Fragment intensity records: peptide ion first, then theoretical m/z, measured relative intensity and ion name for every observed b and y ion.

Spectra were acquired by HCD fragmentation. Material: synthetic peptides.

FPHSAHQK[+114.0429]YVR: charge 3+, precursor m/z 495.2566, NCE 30
	175.119: 231 y1+
	235.113: 138 b4++
	245.128: 138 b2+
	404.227: 77 y5++
	437.251: 184 y3+
	472.757: 92 y6++
	508.275: 77 y7++
	551.791: 554 y8++
	620.321: 999 y9++
	668.847: 277 y10++
	679.389: 246 y4+
	807.447: 200 y5+
	1015.543: 77 y7+
	1102.575: 169 y8+

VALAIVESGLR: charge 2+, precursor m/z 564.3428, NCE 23
	171.113: 579 b2+
	175.119: 60 y1+
	284.197: 719 b3+
	288.203: 40 y2+
	345.224: 190 y3+
	355.234: 999 b4+
	387.229: 90 y7++
	422.748: 30 y8++
	432.257: 260 y4+
	468.318: 549 b5+
	479.290: 589 y9++
	514.809: 50 y10++
	561.299: 470 y5+
	567.386: 150 b6+
	660.367: 909 y6+
	696.429: 40 b7+
	773.452: 569 y7+
	783.461: 30 b8+
	844.489: 430 y8+
	957.573: 200 y9+
	1028.610: 50 y10+

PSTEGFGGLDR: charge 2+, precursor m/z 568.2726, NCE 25
	175.119: 180 y1+
	185.092: 480 b2+
	286.140: 140 b3+
	290.146: 50 y2+
	403.230: 30 y3+
	415.182: 330 b4+
	460.251: 100 y4+
	472.204: 50 b5+
	476.230: 90 y9++
	517.273: 490 y5+
	519.746: 50 y10++
	619.272: 120 b6+
	664.341: 260 y6+
	721.363: 999 y7+
	846.399: 10 b9+
	850.405: 490 y8+
	951.453: 999 y9+
	961.426: 150 b10+
	1038.485: 839 y10+

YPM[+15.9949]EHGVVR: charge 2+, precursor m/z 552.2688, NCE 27
	175.119: 60 y1+
	261.123: 50 b2+
	274.187: 20 y2+
	284.172: 10 y5++
	408.159: 20 b3+
	422.211: 190 y7++
	430.277: 80 y4+
	470.737: 999 y8++
	537.201: 40 b4+
	567.336: 100 y5+
	674.260: 30 b5+
	696.379: 90 y6+
	843.414: 110 y7+
	929.419: 30 b8+
	940.467: 30 y8+

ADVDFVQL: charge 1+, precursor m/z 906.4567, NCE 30
	132.102: 60 y1+
	187.071: 190 b2+
	260.160: 310 y2+
	286.140: 350 b3+
	359.229: 100 y3+
	401.167: 759 b4+
	548.235: 999 b5+
	647.304: 300 b6+

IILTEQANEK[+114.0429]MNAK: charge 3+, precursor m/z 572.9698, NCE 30
	147.113: 539 y1+
	227.175: 799 b2+
	332.193: 280 y3+
	463.233: 410 y4+
	510.251: 280 y8++
	574.280: 310 y9++
	638.801: 250 y10++
	689.325: 420 y11++
	745.867: 999 y12++
	802.409: 190 y13++
	834.414: 250 y6+
	948.457: 549 y7+
	1019.494: 490 y8+
	1147.552: 280 y9+
	1276.595: 150 y10+

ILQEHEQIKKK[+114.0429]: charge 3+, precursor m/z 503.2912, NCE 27
	227.175: 170 b2+
	355.234: 30 b3+
	389.251: 40 y2+
	444.269: 20 y6++
	484.277: 60 b4+
	512.799: 150 y7++
	517.346: 40 y3+
	577.320: 250 y8++
	630.430: 20 y4+
	641.349: 999 y9++
	697.891: 809 y10++
	758.488: 20 y5+
	878.437: 10 b7+
	887.531: 20 y6+
	1024.590: 10 y7+

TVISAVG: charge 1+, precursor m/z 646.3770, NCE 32
	175.108: 210 y2+
	201.123: 999 b2+
	246.145: 40 y3+
	314.207: 230 b3+
	333.177: 50 y4+
	401.239: 110 b4+
	446.261: 40 y5+
	472.277: 140 b5+
	571.345: 40 b6+

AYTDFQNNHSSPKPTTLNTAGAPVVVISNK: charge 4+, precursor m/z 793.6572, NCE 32
	147.113: 70 y1+
	235.108: 529 b2+
	261.156: 140 y2+
	336.155: 110 b3+
	348.188: 290 y3+
	428.269: 699 y8++
	451.182: 60 b4+
	461.272: 350 y4+
	463.787: 30 y9++
	560.340: 320 y5+
	578.340: 20 y12++
	598.251: 40 b5+
	659.409: 500 y6+
	672.985: 10 b18+++
	706.668: 30 b19+++
	730.347: 20 b20+++
	749.354: 20 b21+++
	758.477: 130 y7+
	844.887: 20 b15++
	855.530: 999 y8+
	895.411: 30 b16++
	904.452: 20 b26+++
	946.158: 20 y27+++
	951.953: 60 b17++
	979.840: 50 y28+++
	983.588: 559 y10+
	1008.974: 100 b18++
	1054.625: 130 y11+
	1059.498: 30 b19++
	1091.454: 30 b9+
	1123.527: 60 b21++
	1155.673: 50 y12+
	1159.046: 50 b22++
	1178.486: 20 b10+
	1265.518: 70 b11+
	1269.716: 20 y13+
	1306.641: 10 b25++
	1362.571: 10 b12+
	1490.666: 20 b13+

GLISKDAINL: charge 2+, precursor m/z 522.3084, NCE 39
	132.102: 516 y1+
	171.113: 999 b2+
	246.145: 537 y2+
	284.197: 322 b3+
	371.229: 269 b4+
	614.351: 451 b6+
	673.388: 161 y6+
	685.388: 849 b7+
	760.420: 376 y7+
	798.472: 204 b8+
	912.515: 150 b9+

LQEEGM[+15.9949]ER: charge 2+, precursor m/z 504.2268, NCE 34
	175.119: 191 y1+
	242.150: 436 b2+
	304.162: 96 y2+
	371.193: 32 b3+
	508.218: 287 y4+
	637.261: 308 y5+
	766.304: 999 y6+
	894.362: 106 y7+

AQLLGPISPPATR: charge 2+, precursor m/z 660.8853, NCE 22
	175.119: 10 y1+
	200.103: 280 b2+
	276.167: 20 y2+
	313.187: 549 b3+
	419.743: 50 y8++
	426.271: 280 b4+
	444.257: 10 y4+
	448.253: 70 y9++
	483.293: 240 b5+
	504.795: 70 y10++
	541.309: 260 y5+
	561.338: 300 y11++
	625.367: 20 y12++
	628.341: 190 y6+
	693.429: 70 b7+
	780.461: 120 b8+
	838.478: 639 y8+
	895.500: 999 y9+
	1008.584: 360 y10+
	1121.668: 130 y11+